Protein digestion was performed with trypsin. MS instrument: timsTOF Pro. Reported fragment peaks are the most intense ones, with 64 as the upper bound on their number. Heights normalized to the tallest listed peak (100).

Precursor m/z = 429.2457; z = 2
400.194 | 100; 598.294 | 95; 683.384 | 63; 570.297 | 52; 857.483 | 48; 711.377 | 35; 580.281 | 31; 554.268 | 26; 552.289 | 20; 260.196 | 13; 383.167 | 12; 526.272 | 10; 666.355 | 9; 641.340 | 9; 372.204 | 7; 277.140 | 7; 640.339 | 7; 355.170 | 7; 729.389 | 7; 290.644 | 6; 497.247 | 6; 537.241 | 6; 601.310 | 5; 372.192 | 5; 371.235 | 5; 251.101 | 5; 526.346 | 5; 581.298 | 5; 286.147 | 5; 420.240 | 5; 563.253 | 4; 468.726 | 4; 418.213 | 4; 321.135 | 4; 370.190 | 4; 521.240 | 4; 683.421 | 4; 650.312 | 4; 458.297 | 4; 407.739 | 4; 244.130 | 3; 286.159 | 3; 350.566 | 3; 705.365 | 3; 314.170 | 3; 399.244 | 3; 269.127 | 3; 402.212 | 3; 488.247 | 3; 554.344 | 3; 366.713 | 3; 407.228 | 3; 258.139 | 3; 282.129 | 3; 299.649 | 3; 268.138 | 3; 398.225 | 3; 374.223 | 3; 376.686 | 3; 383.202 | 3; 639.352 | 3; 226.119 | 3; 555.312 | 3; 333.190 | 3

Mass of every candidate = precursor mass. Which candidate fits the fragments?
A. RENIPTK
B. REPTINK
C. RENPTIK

C

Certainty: 90%
Fragment matches: y2 260.20, b2-H2O 268.14, b2-NH3 269.13, b2 286.15, b5-H2O++ 290.64, b5++ 299.65, a3 372.20, b3-NH3 383.17, b3 400.19, p-H2O++ 420.24, y4 458.30, b4 497.25, y5-NH3 555.31, a5 570.30, b5-H2O 580.28, b5 598.29, a6 683.38, b6 711.38, p 857.48